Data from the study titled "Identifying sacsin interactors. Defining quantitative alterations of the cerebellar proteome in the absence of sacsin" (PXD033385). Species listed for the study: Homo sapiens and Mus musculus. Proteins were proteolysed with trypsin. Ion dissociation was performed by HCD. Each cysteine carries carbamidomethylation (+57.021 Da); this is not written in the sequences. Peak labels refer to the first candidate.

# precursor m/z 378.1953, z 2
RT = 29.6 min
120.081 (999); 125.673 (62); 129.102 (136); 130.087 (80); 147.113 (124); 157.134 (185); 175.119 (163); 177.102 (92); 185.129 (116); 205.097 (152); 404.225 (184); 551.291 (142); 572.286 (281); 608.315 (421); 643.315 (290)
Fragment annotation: 175.119 (y1+ +R), 404.225 (y4+ +GAT), 551.291 (y5+ +F), 608.315 (y6+ +G), 205.097 (b2+ +FG), 177.102 (a2+), 120.081 (imm F)
Sequence: FGFGATR
P(correct): 99%
Modified residues: none
Formula: C35H50N10O9
Matched intensity: 63%
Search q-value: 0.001
Taxon: Mus musculus
Precursor neutral mass: 754.376 Da
Residues whose order the peaks leave open: G4-T6